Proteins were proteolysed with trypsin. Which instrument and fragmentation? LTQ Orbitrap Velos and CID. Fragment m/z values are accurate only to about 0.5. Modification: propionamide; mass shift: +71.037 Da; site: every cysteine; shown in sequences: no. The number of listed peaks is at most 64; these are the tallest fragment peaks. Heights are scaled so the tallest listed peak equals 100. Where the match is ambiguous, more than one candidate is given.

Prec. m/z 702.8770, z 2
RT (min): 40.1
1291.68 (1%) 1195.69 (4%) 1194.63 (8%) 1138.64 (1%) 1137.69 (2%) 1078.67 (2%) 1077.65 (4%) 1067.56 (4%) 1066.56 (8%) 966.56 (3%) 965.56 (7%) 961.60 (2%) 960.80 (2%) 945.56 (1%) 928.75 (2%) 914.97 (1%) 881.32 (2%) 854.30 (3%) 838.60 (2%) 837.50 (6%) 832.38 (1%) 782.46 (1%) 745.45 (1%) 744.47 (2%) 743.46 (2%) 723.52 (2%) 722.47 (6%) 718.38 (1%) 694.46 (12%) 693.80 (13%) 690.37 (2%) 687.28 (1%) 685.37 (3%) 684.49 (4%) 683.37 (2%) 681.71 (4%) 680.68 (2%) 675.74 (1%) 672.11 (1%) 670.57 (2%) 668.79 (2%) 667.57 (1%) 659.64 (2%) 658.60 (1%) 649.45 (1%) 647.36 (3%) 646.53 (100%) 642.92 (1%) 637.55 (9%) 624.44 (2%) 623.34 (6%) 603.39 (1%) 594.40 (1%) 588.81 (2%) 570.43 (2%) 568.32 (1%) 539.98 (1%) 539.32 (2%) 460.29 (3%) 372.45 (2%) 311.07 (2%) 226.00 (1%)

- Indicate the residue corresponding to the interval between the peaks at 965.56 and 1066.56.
  The gap comes to 101.00. The residue that fits is threonine (T), residue mass 101.05.

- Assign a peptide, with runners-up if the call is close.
  IPGATQDVYTIAR 99%

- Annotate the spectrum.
  460.29 is y4 | 623.34 is y5 | 624.44 is y5 isotope | 637.55 is y12-H2O^2 | 646.53 is y12^2 | 683.37 is b7 | 693.80 is parent-H2O^2 | 722.47 is y6 | 723.52 is y6 isotope | 837.50 is y7 | 838.60 is y7 isotope | 965.56 is y8 | 966.56 is y8 isotope | 1066.56 is y9 | 1067.56 is y9 isotope | 1194.63 is y11 | 1195.69 is y11 isotope

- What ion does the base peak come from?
  The signal at m/z 646.53 is annotated y12^2: the last 12 residues (PGATQDVYTIAR), charge 2+.

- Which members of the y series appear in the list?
  y4, y5, y6, y7, y8, y9, y11 and y12.

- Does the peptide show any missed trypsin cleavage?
  Zero missed sites.